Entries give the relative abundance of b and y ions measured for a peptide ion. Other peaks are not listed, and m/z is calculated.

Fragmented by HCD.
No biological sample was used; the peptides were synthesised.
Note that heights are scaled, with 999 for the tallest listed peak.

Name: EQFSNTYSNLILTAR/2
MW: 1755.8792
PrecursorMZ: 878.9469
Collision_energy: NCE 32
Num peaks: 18
175.119 159 y1
246.156 208 y2
258.108 582 b2
347.204 412 y3
405.177 107 b3
460.288 652 y4
492.209 9 b4
573.372 382 y5
686.456 187 y6
707.299 21 b6
800.499 279 y7
887.531 999 y8
1050.594 938 y9
1151.642 628 y10
1184.522 11 b10
1265.685 469 y11
1352.717 681 y12
1499.785 515 y13

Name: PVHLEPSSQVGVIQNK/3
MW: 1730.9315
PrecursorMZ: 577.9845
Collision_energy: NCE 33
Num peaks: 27
131.081 27 y2^2
147.113 193 y1
195.111 24 y3^2
197.128 88 b2
261.156 231 y2
288.661 32 b5^2
334.187 114 b3
337.187 191 b6^2
379.232 29 y7^2
380.703 109 b7^2
389.214 143 y3
424.219 74 b8^2
447.271 123 b4
488.248 129 b9^2
502.298 279 y4
537.783 37 b10^2
566.293 46 b11^2
576.314 522 b5
601.367 98 y5
658.388 999 y6
672.370 37 b13^2
673.367 90 b6
757.457 326 y7
760.399 144 b7
847.431 150 b8
975.489 289 b9
1131.579 44 b11

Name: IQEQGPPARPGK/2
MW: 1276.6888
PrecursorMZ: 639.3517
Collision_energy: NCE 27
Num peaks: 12
147.113 240 y1
242.150 922 b2
301.187 353 y3
371.193 277 b3
518.780 224 y10^2
556.273 296 b5
582.810 287 y11^2
722.431 750 y7
779.452 999 y8
907.511 410 y9
977.516 296 b9
1036.553 898 y10

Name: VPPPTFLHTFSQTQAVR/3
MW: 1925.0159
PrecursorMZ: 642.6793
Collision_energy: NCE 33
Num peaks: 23
175.119 77 y1
197.128 223 b2
274.187 7 y2
294.181 19 b3
345.224 28 y3
473.283 31 y4
574.331 85 y5
587.802 56 y10^2
644.344 7 y11^2
702.389 56 y6
717.878 19 y12^2
768.402 52 y13^2
789.421 199 y7
816.928 279 y14^2
865.455 999 y15^2
913.981 38 y16^2
936.490 174 y8
1037.537 227 y9
1174.596 160 y10
1287.680 50 y11
1434.749 17 y12
1535.797 17 y13
1632.849 9 y14

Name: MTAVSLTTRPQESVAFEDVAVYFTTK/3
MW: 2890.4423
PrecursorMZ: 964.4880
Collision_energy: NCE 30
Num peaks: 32
147.113 99 y1
233.095 407 b2
248.160 229 y2
304.133 657 b3
349.208 386 y3
403.201 287 b4
490.233 130 b5
496.277 495 y4
603.317 49 b6
659.340 774 y5
701.853 62 b13^2
758.408 456 y6
786.906 49 b15^2
829.445 622 y7
928.514 288 y8
961.514 465 b9
965.975 40 y17^2
1043.541 392 y9
1044.026 113 y18^2
1094.550 225 y19^2
1145.073 343 y20^2
1172.583 376 y10
1201.616 262 y21^2
1245.132 999 y22^2
1294.666 296 y23^2
1315.667 58 b12
1319.652 349 y11
1330.184 238 y24^2
1390.689 321 y12
1402.699 41 b13
1501.768 110 b14
1572.805 62 b15

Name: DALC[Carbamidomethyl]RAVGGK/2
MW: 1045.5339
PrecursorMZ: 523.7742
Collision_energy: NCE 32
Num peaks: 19
147.113 300 y1
187.071 334 b2
204.134 270 y2
261.156 789 y3
300.155 74 b3
308.647 18 b5^2
344.166 30 b6^2
360.224 108 y4
374.200 106 y7^2
430.742 551 y8^2
466.261 999 y9^2
587.362 161 y6
616.287 118 b5
687.324 240 b6
747.393 695 y7
786.393 583 b7
843.414 329 b8
860.477 419 y8
900.436 380 b9

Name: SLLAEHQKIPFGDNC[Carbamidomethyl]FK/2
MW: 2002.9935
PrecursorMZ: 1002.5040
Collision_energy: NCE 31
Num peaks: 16
201.123 106 b2
294.181 36 y2
314.207 130 b3
454.212 49 y3
568.255 224 y4
651.346 135 b6
740.303 66 y6
745.864 53 y12^2
779.405 218 b7
845.904 50 y14^2
902.446 47 y15^2
907.500 295 b8
984.424 999 y8
1020.584 332 b9
1097.508 191 y9
1225.603 72 y10

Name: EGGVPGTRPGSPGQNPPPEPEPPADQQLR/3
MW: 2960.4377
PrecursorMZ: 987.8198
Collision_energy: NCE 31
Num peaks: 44
175.119 21 y1
244.093 136 b3
288.203 10 y2
343.161 89 b4
414.222 46 y7^2
416.262 13 y3
440.214 10 b5
462.749 471 y8^2
544.320 195 y4
575.796 87 y10^2
639.315 20 b14^2
659.347 15 y5
688.844 49 y12^2
696.337 58 b15^2
730.384 16 y6
737.370 687 y13^2
744.863 56 b16^2
754.384 56 b8
785.897 999 y14^2
793.390 36 b17^2
827.437 74 y7
841.916 12 b18^2
842.918 19 y15^2
906.437 21 b19^2
906.947 14 y16^2
908.458 29 b10
924.490 460 y8
935.458 56 y17^2
983.984 25 y18^2
995.490 70 b11
1053.532 22 y9
1149.565 26 b13
1150.585 468 y10
1261.623 38 y24^2
1277.623 77 b14
1279.628 56 y11
1310.149 247 y25^2
1376.680 299 y12
1391.666 594 b15
1473.733 292 y13
1488.719 31 b16
1570.786 64 y14
1811.867 22 b19
1812.887 13 y16

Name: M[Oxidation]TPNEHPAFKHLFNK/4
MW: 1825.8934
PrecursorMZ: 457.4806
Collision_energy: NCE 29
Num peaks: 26
131.081 517 y2^2
147.113 352 y1
249.090 153 b2
261.156 176 y2
261.158 176 y4^2
329.687 241 y5^2
367.878 268 y9^3
408.224 166 y3
413.565 41 y10^3
456.579 42 y11^3
467.269 67 y7^2
494.593 193 y12^3
502.787 55 y8^2
521.308 99 y4
526.944 999 y13^3
551.314 513 y9^2
560.627 78 y14^3
585.274 28 b10^2
589.229 37 b5
619.843 135 y10^2
658.367 145 y5
684.365 44 y11^2
741.386 203 y12^2
786.462 43 y6
789.912 31 y13^2
1101.620 52 y9

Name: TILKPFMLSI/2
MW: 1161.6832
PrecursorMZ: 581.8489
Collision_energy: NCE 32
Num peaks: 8
132.102 481 y1
215.139 597 b2
219.134 999 y2
700.439 135 b6
707.380 158 y6
831.480 345 b7
948.559 270 y8
1031.596 129 b9

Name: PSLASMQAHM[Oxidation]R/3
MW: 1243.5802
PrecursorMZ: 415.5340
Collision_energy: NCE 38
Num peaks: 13
175.119 999 y1
185.092 484 b2
298.176 166 b3
322.154 222 y2
369.213 89 b4
438.694 77 y7^2
456.245 76 b5
459.213 226 y3
474.213 100 y8^2
530.250 364 y4
658.309 228 y5
876.381 150 y7
947.419 124 y8

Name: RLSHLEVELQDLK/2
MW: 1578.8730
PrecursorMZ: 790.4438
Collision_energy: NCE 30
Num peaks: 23
147.113 349 y1
260.197 593 y2
357.224 72 b3
375.224 249 y3
418.243 91 b7^2
482.764 336 b8^2
494.283 54 b4
503.282 85 y4
539.306 173 b9^2
603.336 141 b10^2
607.367 130 b5
616.366 132 y5
660.849 999 b11^2
717.391 99 b12^2
736.410 231 b6
745.409 75 y6
835.478 224 b7
844.477 78 y7
964.521 371 b8
1077.605 216 b9
1205.664 178 b10
1320.691 714 b11
1433.775 146 b12

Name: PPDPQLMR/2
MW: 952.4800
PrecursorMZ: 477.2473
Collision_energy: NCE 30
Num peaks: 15
175.119 95 y1
195.113 37 b2
306.159 25 y2
310.140 233 b3
322.681 291 y5^2
380.195 66 y6^2
419.243 37 y3
428.721 505 y7^2
535.251 21 b5
547.302 24 y4
644.355 999 y5
648.335 30 b6
759.382 148 y6
779.376 23 b7
856.435 453 y7